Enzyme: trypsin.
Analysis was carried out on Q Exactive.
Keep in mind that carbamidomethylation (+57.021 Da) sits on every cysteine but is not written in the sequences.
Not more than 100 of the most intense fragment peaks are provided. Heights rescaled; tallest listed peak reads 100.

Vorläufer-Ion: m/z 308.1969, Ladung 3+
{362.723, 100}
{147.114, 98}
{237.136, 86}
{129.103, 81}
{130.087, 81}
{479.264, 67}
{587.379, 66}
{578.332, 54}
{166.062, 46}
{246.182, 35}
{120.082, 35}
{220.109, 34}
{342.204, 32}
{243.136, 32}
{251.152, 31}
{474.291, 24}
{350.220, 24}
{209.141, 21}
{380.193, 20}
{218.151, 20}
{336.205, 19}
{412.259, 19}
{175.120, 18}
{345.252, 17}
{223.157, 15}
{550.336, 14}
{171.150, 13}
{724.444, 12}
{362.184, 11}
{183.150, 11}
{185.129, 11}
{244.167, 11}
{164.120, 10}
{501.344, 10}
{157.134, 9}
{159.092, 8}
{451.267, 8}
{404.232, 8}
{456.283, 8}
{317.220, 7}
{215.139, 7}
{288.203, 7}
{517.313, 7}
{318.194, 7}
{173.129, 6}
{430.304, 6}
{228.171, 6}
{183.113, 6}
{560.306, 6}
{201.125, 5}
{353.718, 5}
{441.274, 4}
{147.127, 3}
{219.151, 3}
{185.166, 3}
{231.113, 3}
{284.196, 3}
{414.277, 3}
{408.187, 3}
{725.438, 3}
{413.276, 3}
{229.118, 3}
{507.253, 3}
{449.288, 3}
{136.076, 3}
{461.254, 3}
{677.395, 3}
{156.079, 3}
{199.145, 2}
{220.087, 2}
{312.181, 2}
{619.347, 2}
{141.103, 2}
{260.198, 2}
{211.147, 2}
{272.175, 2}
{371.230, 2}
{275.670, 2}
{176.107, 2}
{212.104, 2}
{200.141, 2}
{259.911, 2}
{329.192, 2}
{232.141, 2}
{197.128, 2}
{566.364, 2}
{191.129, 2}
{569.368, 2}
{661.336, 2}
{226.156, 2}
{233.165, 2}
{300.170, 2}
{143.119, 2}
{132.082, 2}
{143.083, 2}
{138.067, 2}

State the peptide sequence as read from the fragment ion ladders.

A precursor at m/z 308.1969 with charge 3+ means a neutral mass of 921.569 Da.

Starting from water plus a proton (19.018), the y series reads from the C-terminus:
y1 147.114: +128.096 = K
y2 246.182: +99.068 = V
y3 345.252: +99.070 = V
y4 474.291: +129.039 = E
y5 587.379: +113.088 = L/I
y6 724.444: +137.065 = H
MH+ - last y ion: 198.13 = perhaps V + V

b series | from N-terminus | start H+ (1.007):
b2 199.145: +198.138 = perhaps V + V
b3 336.205: +137.060 = H
b4 449.288: +113.083 = L/I
b5 578.332: +129.044 = E
b6 677.395: +99.063 = V
From the last b ion to the whole peptide (MH+ - H2O): 227.17 = maybe K + V; order not shown

Sequence with mass gaps: <gap 198.138>HLEVVK. Each L may be isoleucine.

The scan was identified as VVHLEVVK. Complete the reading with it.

VV weighs 198.137, for the gap of 198.138.
Whole peptide: calculated 921.565 Da, measured 921.569.

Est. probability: 99%
Peak annotations:
- y1+ +K, 147.114
- y2+ +V, 246.182
- y3+ +V, 345.252
- y3++, 173.129
- y4+ +E, 474.291
- y5+ +L, 587.379
- y6+ +H, 724.444
- y6++, 362.723
- y7++ +V, 412.259
- b2+ +VV, 199.145
- b3+ +H, 336.205
- b4+ +L, 449.288
- b5+ +E, 578.332
- b6+ +V, 677.395
- y1-H2O+, 129.103
- y1-NH3+, 130.087
- y2-H2O+, 228.171
- y4-H2O+, 456.283
- y5-H2O+, 569.368
- y6-H2O++, 353.718
- b3-H2O+, 318.194
- a2+, 171.150
- a5+, 550.336
- internal-EV-CO, 201.125
- internal-VH-CO, 209.141
- internal-LE-CO, 215.139
- internal-HL-CO, 223.157
- internal-EV, 229.118
- internal-VH, 237.136
- internal-LE, 243.136
- internal-HL, 251.152
- internal-LEV, 342.204
- internal-VHL, 350.220
- internal-HLE-H2O, 362.184
- internal-HLE, 380.193
- internal-LEVV, 441.274
- internal-VHLE, 479.264